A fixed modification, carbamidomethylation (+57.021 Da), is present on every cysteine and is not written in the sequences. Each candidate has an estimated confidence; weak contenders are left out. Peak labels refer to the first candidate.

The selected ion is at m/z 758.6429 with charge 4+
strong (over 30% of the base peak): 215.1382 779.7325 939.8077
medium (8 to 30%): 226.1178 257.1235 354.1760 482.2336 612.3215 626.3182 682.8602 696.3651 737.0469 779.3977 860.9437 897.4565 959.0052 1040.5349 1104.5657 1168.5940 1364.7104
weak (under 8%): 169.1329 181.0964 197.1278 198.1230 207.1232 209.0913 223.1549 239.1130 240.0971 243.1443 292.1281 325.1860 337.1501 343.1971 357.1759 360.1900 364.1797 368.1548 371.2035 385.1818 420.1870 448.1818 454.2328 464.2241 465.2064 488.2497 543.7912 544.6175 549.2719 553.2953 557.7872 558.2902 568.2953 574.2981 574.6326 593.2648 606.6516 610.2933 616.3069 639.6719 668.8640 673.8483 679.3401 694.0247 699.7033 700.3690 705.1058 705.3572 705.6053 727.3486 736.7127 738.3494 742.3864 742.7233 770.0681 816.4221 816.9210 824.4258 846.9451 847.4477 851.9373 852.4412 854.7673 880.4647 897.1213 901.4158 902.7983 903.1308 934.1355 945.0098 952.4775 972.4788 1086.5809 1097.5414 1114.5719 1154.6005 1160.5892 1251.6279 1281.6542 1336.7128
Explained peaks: y2+ +PV (215.14) | y3+ +Q (343.20) | y6+ +PQQ (696.37) | y7+ +Q (824.43) | y8+ +Q (952.48) | b7+ (880.46) | b9+ +PH (1114.57) | b9++ (557.79) | b10+ +H (1251.63) | b10++ (626.32) | b11+ +I (1364.71) | b11++ (682.86) | b15++ (860.94) | b15+++ (574.30) | b16+++ +P (606.65) | b17++ +V (959.01) | b17+++ (639.67) | b18++ +Y (1040.53) | b18+++ (694.02) | b19++ +Q (1104.57) | b19+++ (736.71) | b20++ +Q (1168.59) | b20+++ (779.40) | b23+++ +PQQ (897.12) | b24+++ +Q (939.81) | y2-H2O+ (197.13) | y3-H2O+ (325.19) | y4-NH3+ (454.23) | y6-NH3+ (679.34) | b9-NH3+ (1097.54) | b9-NH3++ (549.27) | b11-H2O++ (673.85) | b14-H2O++ (816.42) | b15-H2O++ (851.94) | a9+ (1086.58) | a11+ (1336.71) | internal-QP-CO (198.12) | internal-QP (226.12) | internal-QQ (257.12) | internal-YQ (292.13) | internal-QQP (354.18) | internal-PTSA (357.18) | internal-PVY (360.19) | internal-QQQ (385.18) | internal-YQQ (420.19) | internal-QQQP (482.23) | internal-PVYQ (488.25) | internal-PTSAPV (553.30) | internal-PVYQQ (616.31) | b9++ isotope (558.29) | b15+++ isotope (574.63) | b19+++ isotope (737.05) | b20+++ isotope (779.73) | b14-H2O++ isotope (816.92) | b15-H2O++ isotope (852.44) | b23+++ isotope (897.46)
Proposed sequence: RPLEQQQPHHIPTSAPVYQQPQQQPV
Confidence in the match: good, 90%
Error: +0.0 ppm | Intensity explained: 81% | Cleavages seen: 12 of 25 | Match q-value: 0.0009 | Cleavage: one end was not made by the enzyme

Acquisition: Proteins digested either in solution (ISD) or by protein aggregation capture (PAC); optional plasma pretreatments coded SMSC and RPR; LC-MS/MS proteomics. The proteins underwent trypsin digestion. Fragmentation was carried out by HCD.